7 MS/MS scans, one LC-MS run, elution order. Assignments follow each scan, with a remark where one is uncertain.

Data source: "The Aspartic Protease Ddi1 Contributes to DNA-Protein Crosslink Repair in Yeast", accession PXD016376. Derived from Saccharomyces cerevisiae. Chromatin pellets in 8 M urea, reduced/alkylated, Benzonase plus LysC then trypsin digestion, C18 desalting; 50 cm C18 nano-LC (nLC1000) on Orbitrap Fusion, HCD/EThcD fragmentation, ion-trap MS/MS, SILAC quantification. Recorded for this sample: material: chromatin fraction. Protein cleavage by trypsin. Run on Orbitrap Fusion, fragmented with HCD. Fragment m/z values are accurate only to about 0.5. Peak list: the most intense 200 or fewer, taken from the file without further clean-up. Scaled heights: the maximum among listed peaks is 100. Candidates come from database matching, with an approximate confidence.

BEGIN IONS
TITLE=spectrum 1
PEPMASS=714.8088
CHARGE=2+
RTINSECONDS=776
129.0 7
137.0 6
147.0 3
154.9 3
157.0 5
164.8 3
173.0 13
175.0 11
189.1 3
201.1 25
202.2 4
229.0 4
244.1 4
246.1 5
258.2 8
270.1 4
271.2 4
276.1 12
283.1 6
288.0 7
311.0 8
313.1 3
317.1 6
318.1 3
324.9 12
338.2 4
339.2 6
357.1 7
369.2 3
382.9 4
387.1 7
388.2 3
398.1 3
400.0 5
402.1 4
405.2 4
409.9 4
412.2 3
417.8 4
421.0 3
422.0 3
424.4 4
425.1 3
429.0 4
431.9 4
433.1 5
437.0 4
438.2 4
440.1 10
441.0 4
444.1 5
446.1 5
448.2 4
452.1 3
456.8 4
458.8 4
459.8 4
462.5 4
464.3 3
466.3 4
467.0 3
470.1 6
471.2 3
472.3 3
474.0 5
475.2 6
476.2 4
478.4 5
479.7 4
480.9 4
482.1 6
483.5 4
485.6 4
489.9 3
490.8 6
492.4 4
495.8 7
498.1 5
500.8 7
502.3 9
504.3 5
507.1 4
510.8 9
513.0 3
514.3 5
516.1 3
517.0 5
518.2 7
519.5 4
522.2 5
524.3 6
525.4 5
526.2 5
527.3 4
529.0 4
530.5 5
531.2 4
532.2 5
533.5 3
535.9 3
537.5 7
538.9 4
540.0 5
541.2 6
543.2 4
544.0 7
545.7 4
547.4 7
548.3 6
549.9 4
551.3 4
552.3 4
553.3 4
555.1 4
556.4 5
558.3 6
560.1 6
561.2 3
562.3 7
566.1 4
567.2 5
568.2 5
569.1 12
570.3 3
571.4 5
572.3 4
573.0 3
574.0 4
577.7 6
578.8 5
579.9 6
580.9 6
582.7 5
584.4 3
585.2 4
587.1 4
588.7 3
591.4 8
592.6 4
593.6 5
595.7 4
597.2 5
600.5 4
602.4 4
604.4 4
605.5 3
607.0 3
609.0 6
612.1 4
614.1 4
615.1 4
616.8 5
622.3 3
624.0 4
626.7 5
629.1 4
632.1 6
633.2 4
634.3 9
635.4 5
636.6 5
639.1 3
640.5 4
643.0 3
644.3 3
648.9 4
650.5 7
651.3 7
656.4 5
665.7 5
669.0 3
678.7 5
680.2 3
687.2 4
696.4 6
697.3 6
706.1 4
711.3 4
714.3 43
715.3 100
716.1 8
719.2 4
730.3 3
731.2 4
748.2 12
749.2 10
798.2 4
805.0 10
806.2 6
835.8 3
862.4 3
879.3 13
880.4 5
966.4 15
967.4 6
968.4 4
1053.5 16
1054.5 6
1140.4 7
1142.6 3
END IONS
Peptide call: no peptide assigned

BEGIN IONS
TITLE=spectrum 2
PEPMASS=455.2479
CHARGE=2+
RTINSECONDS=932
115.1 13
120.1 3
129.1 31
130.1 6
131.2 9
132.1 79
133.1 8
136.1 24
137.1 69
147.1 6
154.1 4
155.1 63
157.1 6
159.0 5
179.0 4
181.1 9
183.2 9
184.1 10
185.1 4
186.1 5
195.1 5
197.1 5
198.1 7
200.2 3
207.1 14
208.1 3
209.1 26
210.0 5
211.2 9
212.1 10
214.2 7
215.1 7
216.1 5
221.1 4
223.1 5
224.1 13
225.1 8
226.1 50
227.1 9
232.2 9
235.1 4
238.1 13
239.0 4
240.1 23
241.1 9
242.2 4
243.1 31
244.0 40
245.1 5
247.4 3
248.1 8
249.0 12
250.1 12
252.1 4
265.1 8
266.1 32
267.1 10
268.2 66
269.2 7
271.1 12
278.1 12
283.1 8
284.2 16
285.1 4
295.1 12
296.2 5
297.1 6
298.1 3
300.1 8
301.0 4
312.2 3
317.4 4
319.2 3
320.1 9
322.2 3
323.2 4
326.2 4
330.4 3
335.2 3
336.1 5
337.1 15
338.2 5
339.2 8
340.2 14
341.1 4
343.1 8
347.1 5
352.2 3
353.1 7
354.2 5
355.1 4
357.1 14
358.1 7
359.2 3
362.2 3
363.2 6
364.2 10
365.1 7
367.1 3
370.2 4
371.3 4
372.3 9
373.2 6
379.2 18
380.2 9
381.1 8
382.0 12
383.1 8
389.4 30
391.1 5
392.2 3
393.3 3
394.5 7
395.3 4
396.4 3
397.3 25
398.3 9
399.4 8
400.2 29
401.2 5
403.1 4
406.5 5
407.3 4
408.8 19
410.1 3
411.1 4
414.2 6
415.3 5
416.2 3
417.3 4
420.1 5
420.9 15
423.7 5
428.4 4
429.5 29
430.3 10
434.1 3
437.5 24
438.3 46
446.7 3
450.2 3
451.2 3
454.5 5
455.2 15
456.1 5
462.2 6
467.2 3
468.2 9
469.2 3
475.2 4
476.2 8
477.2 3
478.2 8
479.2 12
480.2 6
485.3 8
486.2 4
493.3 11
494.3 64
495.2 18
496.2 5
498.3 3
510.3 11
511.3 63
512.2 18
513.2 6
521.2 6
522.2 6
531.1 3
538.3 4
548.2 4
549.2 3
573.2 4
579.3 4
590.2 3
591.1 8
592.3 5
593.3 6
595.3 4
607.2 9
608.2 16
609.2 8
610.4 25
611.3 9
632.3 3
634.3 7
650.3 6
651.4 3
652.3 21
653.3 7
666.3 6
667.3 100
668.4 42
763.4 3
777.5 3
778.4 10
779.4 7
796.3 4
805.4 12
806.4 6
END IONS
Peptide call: NKNHPTAK
Conf.: likely
Also possible: none
Explained peaks:
  147.1 y1
  319.2 y3
  667.3 y6
  243.1 b2
  357.1 b3
  494.3 b4
  763.4 b7
  129.1 y1-18
  226.1 b2-17
  339.2 b3-18
  340.2 b3-17
  495.2 b4+i
  668.4 y6+i

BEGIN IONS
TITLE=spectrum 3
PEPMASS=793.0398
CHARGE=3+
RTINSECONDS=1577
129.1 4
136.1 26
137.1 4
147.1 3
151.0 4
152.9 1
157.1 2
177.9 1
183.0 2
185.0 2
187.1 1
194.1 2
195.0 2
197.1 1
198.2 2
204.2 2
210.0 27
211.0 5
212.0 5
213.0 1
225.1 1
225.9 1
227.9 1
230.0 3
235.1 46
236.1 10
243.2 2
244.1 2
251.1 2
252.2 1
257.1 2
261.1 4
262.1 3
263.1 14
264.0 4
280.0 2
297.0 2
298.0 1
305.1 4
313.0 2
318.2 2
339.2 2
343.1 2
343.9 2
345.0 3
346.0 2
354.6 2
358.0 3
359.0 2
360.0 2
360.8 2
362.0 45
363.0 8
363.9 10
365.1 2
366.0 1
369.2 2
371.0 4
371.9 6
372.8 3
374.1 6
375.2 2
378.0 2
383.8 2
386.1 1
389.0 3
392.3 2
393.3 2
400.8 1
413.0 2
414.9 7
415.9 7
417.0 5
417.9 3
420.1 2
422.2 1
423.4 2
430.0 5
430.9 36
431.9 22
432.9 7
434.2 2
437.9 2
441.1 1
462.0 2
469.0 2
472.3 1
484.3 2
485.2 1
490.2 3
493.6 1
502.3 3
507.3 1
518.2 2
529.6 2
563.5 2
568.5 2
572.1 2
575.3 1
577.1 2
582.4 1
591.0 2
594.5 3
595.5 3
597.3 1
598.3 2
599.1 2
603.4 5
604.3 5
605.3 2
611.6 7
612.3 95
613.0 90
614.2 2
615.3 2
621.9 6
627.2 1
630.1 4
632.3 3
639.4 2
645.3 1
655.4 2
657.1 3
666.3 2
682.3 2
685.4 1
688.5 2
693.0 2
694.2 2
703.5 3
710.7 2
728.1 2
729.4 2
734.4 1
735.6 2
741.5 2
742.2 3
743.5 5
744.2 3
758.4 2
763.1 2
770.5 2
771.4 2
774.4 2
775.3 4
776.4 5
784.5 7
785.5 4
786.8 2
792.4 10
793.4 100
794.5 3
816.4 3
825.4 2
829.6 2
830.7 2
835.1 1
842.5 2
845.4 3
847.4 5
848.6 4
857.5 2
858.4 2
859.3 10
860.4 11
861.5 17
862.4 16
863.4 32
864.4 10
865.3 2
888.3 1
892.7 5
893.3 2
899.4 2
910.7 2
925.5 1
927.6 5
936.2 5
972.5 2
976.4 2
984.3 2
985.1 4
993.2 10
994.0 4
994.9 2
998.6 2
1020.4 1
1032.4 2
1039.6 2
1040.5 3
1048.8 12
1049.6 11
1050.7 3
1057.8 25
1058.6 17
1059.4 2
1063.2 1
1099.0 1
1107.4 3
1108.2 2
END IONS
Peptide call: no reliable match

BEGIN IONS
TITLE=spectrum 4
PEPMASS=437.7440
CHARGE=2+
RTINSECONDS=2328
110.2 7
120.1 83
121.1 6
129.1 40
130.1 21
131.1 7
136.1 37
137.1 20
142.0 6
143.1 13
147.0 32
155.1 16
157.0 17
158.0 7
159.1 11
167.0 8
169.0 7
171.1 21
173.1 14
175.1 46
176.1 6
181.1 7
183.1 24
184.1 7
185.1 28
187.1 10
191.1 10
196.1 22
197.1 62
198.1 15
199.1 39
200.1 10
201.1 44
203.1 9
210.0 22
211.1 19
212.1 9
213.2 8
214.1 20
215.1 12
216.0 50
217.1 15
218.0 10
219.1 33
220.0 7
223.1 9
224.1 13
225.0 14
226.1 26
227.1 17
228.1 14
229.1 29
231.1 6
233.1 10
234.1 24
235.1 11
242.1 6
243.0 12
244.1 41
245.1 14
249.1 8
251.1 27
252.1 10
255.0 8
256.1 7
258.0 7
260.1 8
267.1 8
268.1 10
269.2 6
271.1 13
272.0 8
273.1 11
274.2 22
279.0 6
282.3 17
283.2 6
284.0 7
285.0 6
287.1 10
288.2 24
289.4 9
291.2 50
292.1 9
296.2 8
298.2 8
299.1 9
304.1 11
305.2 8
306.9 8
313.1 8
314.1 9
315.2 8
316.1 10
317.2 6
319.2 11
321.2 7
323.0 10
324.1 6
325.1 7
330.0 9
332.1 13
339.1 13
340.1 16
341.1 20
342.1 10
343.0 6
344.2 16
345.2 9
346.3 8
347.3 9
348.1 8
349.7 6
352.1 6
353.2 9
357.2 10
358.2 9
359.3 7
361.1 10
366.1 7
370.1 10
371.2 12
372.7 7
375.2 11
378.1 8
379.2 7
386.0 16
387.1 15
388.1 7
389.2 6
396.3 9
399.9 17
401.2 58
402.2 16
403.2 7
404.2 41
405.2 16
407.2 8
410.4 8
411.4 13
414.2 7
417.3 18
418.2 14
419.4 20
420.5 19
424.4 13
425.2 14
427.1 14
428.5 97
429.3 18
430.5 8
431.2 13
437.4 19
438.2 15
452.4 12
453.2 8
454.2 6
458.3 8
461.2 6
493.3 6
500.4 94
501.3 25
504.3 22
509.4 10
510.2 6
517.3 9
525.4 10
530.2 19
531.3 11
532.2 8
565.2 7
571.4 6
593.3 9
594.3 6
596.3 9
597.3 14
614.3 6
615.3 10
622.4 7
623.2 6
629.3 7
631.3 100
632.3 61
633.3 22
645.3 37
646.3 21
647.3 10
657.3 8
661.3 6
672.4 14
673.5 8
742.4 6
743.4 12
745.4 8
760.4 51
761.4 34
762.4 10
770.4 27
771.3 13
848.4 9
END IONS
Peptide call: NEMVLLR
Conf.: probable
Also possible: none
Calculated mass: 873.4742 Da | Backbone bonds with an ion: 6 of 6
Explained peaks:
  175.1 y1
  288.2 y2
  401.2 y3
  500.4 y4
  631.3 y5
  760.4 y6
  244.1 b2
  157.0 y1-18
  614.3 y5-17
  742.4 y6-18
  226.1 b2-18
  216.0 a2
  428.5 precursor-18^2
  402.2 y3+i
  501.3 y4+i

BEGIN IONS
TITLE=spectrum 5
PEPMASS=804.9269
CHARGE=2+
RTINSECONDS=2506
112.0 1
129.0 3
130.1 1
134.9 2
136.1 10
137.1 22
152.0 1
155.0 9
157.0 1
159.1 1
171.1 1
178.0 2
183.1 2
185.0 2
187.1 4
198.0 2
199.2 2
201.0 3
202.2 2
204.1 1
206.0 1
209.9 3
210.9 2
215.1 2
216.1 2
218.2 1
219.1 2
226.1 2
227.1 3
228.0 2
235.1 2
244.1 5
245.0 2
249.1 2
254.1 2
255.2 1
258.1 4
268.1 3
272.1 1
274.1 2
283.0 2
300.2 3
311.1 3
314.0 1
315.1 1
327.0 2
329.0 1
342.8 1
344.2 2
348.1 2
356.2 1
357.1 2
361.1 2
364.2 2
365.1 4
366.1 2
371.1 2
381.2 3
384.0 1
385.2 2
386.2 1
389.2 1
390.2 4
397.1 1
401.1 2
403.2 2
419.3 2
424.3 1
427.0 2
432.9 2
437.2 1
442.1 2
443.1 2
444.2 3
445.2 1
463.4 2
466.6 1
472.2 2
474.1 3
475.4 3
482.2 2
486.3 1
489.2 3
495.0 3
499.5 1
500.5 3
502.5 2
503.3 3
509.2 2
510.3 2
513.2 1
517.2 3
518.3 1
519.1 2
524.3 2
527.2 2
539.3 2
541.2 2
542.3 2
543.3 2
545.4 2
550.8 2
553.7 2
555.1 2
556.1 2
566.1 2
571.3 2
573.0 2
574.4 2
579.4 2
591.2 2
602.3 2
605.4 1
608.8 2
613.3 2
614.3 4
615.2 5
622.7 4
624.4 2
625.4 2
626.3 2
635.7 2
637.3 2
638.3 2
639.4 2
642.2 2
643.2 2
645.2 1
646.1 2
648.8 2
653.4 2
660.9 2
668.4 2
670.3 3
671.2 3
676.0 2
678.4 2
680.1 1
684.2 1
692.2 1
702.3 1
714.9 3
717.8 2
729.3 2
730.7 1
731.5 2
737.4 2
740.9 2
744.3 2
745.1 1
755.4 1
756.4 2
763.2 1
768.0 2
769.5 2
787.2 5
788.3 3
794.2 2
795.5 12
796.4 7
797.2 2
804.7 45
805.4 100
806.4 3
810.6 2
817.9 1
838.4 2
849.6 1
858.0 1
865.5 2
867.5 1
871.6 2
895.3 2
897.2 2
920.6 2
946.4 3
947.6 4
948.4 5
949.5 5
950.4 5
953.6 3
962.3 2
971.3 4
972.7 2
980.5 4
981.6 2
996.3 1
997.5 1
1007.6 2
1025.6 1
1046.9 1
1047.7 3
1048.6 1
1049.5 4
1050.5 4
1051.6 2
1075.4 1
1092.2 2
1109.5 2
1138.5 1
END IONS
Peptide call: no peptide assigned

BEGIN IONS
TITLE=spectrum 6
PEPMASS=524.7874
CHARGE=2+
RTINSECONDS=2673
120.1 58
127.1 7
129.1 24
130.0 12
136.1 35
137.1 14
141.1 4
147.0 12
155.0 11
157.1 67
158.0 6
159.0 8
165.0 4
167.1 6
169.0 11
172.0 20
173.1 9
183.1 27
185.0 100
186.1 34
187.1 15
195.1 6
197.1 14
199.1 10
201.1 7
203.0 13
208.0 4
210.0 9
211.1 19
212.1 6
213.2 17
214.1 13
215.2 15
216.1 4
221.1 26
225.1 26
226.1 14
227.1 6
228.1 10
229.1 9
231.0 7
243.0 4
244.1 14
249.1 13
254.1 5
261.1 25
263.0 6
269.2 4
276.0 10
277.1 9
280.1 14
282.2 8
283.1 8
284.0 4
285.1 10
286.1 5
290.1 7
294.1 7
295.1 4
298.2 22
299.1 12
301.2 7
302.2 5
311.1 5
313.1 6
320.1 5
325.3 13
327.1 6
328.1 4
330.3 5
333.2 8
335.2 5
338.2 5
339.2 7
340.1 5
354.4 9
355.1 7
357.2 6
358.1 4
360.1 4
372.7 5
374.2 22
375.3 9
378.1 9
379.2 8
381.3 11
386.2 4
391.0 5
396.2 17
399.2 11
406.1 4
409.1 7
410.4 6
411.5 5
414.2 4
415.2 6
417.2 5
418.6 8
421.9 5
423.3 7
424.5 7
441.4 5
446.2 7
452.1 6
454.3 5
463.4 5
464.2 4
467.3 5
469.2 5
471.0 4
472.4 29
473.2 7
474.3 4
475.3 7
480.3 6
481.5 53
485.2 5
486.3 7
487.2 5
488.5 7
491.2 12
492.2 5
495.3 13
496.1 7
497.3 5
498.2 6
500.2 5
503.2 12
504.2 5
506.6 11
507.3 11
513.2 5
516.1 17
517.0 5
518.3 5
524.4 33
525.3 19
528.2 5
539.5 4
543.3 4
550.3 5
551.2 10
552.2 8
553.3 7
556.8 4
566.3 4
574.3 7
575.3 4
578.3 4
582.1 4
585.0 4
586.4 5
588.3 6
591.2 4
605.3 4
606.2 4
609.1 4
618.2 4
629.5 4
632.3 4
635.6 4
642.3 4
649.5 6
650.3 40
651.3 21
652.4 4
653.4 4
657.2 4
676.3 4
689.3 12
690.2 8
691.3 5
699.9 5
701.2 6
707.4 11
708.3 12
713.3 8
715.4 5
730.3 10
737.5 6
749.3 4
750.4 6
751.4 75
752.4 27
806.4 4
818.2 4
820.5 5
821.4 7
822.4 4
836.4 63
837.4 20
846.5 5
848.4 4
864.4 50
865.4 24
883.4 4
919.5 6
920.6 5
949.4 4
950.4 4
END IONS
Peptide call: VIFDGALGEK
Conf.: probable
Also possible: none
Calculated mass: 1047.5601 Da | Backbone bonds with an ion: 7 of 9
Explained peaks:
  147.0 y1
  276.0 y2
  333.2 y3
  446.2 y4
  574.3 y6
  689.3 y7
  836.4 y8
  213.2 b2
  129.1 y1-18
  195.1 b2-18
  185.0 a2
  516.1 precursor-18^2
  120.1 immonium F
  837.4 y8+i

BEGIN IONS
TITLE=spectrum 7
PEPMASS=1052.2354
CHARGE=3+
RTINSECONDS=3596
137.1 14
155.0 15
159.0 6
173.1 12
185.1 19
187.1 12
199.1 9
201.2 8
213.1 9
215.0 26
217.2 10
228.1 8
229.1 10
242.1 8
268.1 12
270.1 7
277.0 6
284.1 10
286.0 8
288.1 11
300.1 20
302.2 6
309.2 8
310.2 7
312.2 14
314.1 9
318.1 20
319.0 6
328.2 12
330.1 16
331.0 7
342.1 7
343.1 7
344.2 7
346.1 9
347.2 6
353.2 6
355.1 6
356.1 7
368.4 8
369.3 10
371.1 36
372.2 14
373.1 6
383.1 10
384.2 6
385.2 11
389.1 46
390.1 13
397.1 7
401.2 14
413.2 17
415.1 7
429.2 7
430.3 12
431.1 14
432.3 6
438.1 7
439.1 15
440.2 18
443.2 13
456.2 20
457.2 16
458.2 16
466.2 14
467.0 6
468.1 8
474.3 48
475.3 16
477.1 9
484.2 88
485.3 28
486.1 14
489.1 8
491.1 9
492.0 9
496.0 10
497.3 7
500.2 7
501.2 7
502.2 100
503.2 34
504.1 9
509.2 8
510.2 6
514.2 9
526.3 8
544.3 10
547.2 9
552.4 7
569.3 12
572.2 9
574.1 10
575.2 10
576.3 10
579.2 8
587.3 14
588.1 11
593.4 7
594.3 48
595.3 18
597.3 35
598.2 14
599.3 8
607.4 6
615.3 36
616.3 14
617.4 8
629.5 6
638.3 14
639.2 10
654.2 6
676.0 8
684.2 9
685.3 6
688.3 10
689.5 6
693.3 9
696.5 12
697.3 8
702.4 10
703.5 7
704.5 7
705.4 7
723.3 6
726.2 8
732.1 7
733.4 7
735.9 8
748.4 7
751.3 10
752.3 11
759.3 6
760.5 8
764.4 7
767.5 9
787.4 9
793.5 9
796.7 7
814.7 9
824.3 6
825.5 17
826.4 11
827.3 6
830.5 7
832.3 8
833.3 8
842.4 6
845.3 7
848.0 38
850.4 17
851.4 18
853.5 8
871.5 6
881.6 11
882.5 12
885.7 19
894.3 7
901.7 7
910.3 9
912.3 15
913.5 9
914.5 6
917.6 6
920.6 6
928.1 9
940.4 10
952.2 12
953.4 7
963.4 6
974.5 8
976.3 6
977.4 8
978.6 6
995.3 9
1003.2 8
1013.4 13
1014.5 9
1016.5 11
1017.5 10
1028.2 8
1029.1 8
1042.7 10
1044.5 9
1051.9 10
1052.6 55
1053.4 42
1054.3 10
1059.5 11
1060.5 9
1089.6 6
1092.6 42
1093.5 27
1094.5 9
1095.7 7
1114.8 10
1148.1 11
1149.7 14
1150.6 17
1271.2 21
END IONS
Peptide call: unidentified